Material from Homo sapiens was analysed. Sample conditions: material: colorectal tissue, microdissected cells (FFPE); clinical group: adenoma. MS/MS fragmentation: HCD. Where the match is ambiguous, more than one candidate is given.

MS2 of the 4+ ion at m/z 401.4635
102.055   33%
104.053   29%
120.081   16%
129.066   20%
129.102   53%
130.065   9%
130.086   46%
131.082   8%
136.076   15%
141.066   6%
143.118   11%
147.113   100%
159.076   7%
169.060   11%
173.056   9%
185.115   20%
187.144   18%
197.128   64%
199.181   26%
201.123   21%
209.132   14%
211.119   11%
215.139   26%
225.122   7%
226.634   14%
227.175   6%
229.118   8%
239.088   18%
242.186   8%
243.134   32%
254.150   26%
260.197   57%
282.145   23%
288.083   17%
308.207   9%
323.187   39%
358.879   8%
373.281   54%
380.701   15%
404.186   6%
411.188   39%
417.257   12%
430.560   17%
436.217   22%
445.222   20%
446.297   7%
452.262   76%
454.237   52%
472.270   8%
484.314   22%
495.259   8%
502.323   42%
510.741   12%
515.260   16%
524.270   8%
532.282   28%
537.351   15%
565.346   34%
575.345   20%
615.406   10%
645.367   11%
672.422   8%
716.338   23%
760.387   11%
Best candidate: EIARLMEDLDRNK
P(correct): 0.99
Runners-up: nothing close
Monoisotopic mass: 1601.8195 Da | Explained intensity: 53% | Bonds covered: 10 of 12 | Species: Homo sapiens | Order not shown by the fragments: E1-I2, R4-L5
Fragment matches:
147.113 y1
131.082 y2 2+
417.257 y3
209.132 y3 2+
532.282 y4
645.367 y5
323.187 y5 2+
760.387 y6
380.701 y6 2+
445.222 y7 2+
510.741 y8 2+
430.560 y10 3+
454.237 y11 3+
243.134 b2
129.102 y1-H2O
130.086 y1-NH3
515.260 y4-NH3
436.217 y7-H2O 2+
225.122 b2-H2O
452.262 b4-H2O
226.634 b4-H2O 2+
565.346 b5-H2O
102.055 a1
215.139 a2
201.123 internal DL-CO
229.118 internal DL
472.270 internal ARLM
104.053 imm. M